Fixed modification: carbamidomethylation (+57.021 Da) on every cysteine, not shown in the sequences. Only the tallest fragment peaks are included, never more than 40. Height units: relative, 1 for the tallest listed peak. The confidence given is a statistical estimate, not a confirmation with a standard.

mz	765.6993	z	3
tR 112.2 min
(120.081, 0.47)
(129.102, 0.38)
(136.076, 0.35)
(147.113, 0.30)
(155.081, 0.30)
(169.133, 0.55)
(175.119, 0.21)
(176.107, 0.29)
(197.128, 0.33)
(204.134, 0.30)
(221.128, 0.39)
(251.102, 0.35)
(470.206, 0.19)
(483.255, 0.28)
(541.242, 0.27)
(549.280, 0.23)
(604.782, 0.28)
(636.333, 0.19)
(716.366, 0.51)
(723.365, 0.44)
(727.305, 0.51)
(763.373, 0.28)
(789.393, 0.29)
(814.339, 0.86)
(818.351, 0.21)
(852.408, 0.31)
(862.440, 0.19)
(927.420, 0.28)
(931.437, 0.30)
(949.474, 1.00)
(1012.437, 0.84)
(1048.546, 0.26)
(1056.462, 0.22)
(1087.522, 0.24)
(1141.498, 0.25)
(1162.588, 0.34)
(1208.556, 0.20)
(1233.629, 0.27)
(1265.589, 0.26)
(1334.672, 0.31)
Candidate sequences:
- EGETSKADIVGPVCESGDFLGK 90%
Molecular formula: C97H155N25O37S
Mass error: +1.1 ppm
Matched intensity: 34%
Backbone bonds with an ion: 10 of 21
Neutral mass: 2294.076 Da
Interpreted peaks:
* 147.113 = y1
* 204.134 = y2
* 636.333 = y6
* 723.365 = y7
* 852.408 = y8
* 1012.437 = y9
* 1208.556 = y11
* 604.782 = y11++
* 1265.589 = y12
* 818.351 = b8
* 931.437 = b9
* 1087.522 = b11
* 129.102 = y1-H2O
* 120.081 = Imm-F

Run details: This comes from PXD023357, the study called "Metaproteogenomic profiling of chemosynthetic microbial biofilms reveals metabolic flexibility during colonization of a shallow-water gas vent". Recorded for this sample: organism: microbial mat metagenome (Epsilon- and Gammaproteobacteria); material: filamentous microbial biofilm; setting: shallow-water marine gas vent, about 3 m depth; extract: total protein, Laemmli buffer and urea, in-gel trypsin digest; method: label-free nanoLC-MS/MS, C18, Q Exactive HF, data-dependent acquisition. Proteins were digested with trypsin.